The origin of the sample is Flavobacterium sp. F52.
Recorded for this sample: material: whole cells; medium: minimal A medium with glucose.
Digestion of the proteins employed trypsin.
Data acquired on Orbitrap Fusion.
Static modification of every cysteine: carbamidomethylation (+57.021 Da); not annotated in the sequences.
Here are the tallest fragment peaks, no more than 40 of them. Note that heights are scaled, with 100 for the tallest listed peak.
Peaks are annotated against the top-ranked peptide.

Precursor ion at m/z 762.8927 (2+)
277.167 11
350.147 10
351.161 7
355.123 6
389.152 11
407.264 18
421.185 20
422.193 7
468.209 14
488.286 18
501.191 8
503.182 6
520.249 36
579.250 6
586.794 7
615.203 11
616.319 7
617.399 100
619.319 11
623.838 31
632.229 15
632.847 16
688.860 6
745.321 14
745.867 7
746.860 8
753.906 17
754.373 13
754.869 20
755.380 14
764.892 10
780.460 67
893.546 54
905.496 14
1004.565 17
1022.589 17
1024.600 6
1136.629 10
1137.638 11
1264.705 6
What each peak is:
y3 +FLK 407.264
y5 +PI 617.399
y6 +Y 780.460
y7 +L 893.546
y8 +E 1022.589
y9 +N 1136.629
y10 +Q 1264.705
y10^2+ 632.847
b3 +MEQ 389.152
b4 +N 503.182
b5 +E 632.229
b6 +L 745.321
y8-H2O 1004.565
y10-H2O^2+ 623.838
y11-NH3^2+ 688.860
b5-NH3 615.203
precursor-NH3^2+ 754.373
int(EQNE) 501.191
precursor-NH3^2+ iso1 754.869
y9 iso1 1137.638
Candidate: MEQNELYPIFLK
Confidence in the match: very high
Chemical formula: C71H109N15O20S
Calculated monoisotopic mass: 1523.7694 Da
Matched intensity: 66%
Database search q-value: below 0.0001
Measured neutral mass: 1523.771 Da
Residues whose order the peaks leave open: M1-E2, P8-I9, F10-K12